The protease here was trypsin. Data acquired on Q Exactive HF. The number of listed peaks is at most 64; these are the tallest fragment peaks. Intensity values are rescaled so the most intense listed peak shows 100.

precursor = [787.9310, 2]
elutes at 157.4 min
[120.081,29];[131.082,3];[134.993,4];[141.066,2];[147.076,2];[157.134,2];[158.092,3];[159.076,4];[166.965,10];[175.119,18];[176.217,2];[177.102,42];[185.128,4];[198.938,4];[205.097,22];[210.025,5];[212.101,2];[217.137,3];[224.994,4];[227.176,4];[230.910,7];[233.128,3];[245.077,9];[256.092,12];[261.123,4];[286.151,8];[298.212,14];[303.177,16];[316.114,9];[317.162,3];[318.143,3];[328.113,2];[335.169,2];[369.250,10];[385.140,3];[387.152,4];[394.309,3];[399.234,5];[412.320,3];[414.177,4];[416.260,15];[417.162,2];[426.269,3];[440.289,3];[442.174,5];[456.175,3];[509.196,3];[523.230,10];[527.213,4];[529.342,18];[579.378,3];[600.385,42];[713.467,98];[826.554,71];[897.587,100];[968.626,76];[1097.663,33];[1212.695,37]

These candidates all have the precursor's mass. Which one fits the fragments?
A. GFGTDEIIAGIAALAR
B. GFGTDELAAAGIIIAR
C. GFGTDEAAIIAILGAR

C
Matched ions (b and y): 5 for A, 6 for B and 12 for C.

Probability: 99%
What each peak is:
120.081  imm(F)
131.082  int. GT-28
141.066  int. GT-18
157.134  int. AI-28
158.092  y1-17
159.076  int. GT
175.119  y1
177.102  a2
185.128  int. AI
205.097  b2
227.176  int. II
245.077  int. DE
286.151  y3-17
298.212  int. AII
303.177  y3
316.114  int. DEA
369.250  int. AAII
387.152  int. DEAA
399.234  y4-17
416.260  y4
417.162  int. TDEA
529.342  y5
600.385  y6
713.467  y7
826.554  y8
897.587  y9
968.626  y10
1097.663  y11
1212.695  y12